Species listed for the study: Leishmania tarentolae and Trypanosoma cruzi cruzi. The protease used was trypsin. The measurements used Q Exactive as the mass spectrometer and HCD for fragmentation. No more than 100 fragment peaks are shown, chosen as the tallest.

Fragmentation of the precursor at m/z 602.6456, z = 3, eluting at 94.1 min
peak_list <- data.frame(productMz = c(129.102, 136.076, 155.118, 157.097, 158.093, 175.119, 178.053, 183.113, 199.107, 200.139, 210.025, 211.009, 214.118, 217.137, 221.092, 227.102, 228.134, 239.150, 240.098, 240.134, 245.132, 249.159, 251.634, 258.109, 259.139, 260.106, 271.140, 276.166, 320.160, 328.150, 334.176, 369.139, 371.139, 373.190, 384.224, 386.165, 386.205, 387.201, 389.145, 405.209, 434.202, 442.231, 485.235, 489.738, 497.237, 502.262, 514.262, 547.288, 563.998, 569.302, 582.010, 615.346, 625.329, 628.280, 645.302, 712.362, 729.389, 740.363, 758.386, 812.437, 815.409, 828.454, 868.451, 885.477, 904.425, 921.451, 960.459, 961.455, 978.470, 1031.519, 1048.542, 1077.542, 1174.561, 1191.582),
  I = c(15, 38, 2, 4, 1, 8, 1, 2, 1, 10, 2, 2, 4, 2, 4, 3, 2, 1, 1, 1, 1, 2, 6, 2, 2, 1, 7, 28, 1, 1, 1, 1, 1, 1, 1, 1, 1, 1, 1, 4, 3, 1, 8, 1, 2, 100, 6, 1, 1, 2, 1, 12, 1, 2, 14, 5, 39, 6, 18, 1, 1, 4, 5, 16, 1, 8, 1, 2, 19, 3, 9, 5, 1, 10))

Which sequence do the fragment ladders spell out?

Precursor m/z = 602.6456, charge = 3+, neutral mass = 1804.915 Da.

Take water plus a proton (19.018) as the start and read the y series from the C-terminus:
y1 175.119: +156.101 = R
y2 276.166: +101.047 = T
y3 405.209: +129.043 = E
y4 502.262: +97.053 = P
y5 615.346: +113.084 = L/I
y6 729.389: +114.043 = N
y7 828.454: +99.065 = V
y8 885.477: +57.023 = G
y9 1048.542: +163.065 = Y
Last y -> MH+ (whole peptide): 757.38 = an unassigned stretch

b series, N-terminal end first, starting from the mass of a proton (1.007):
b? 386.205: +385.198 = an unassigned stretch
b? 514.262: +128.057 = Q
b? 645.302: +131.040 = M
b? 758.386: +113.084 = L/I
b? 921.451: +163.065 = Y
b? 978.470: +57.019 = G
b? 1077.542: +99.072 = V
b? 1191.582: +114.040 = N

These steps get as far as <gap 385.198>QMLYGVNLPETR, leaving the gaps open. I and L are not distinguished.

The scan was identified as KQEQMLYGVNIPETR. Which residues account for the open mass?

Gap 385.198 -> KQE (385.196)
Calculated mass 1804.914 Da; observed 1804.915 Da.

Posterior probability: 99%
Peaks accounted for: 129.102 = int(GV-CO), 136.076 = imm(Y), 157.097 = int(GV), 158.093 = y1-NH3, 175.119 = y1, 199.107 = int(PE-CO), 200.139 = int(NI-CO), 214.118 = int(VN), 217.137 = int(ML-CO), 221.092 = int(YG), 227.102 = int(PE), 228.134 = int(NI), 239.150 = b2-H2O, 240.098 = int(QE-H2O), 240.134 = b2-NH3, 245.132 = int(ML), 251.634 = y4++, 258.109 = int(QE), 259.139 = y2-NH3, 260.106 = int(QM), 271.140 = int(GVN), 276.166 = y2, 320.160 = int(YGV), 328.150 = int(PET), 334.176 = int(LYG), 373.190 = int(QML), 384.224 = int(GVNI), 386.165 = int(QEQ), 386.205 = b3, 387.201 = y3-H2O, 405.209 = y3, 434.202 = int(YGVN), 485.235 = y4-NH3, 489.738 = b8++, 497.237 = b4-NH3, 502.262 = y4, 514.262 = b4, 615.346 = y5, 628.280 = b5-NH3, 645.302 = b5, 712.362 = y6-NH3, 729.389 = y6, 758.386 = b6, 828.454 = y7, 868.451 = y8-NH3, 885.477 = y8, 904.425 = b7-NH3, 921.451 = b7, 960.459 = b8-H2O, 978.470 = b8, 1031.519 = y9-NH3, 1048.542 = y9, 1077.542 = b9, 1174.561 = b10-NH3, 1191.582 = b10